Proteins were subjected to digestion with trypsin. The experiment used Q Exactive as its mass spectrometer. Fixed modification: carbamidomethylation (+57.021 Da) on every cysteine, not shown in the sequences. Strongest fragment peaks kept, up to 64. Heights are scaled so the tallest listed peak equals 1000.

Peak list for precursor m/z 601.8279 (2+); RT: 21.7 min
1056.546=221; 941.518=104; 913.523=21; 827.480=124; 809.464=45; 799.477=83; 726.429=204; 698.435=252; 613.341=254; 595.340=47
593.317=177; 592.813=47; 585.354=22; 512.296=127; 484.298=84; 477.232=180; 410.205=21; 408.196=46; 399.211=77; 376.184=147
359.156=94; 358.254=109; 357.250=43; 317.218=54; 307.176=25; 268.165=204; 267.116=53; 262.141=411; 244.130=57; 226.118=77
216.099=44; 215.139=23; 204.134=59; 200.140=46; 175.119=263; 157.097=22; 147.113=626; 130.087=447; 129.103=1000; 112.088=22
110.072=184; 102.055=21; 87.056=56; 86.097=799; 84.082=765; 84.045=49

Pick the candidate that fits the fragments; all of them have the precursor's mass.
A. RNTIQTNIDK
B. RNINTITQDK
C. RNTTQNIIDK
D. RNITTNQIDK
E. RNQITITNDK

RNQITITNDK, labeled E. b and y ions matched: 6 for A, 4 for B, 4 for C, 4 for D and 12 for E.

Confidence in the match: almost certain
Explained peaks:
147.11 y1
262.14 y2
376.18 y3
477.23 y4
399.21 b3
512.30 b4
613.34 b5
307.18 b5^2+
726.43 b6
827.48 b7
941.52 b8
1056.55 b9
129.10 y1-18
130.09 y1-17
244.13 y2-18
359.16 y3-17
809.46 b7-18
484.30 a4
698.44 a6
799.48 a7
913.52 a8
593.32 precursor-17^2+
215.14 int(IT)
216.10 int(TN)
84.05 immonium Q-17
84.08 immonium K-17
86.10 immonium L/I
87.06 immonium N
112.09 immonium R-17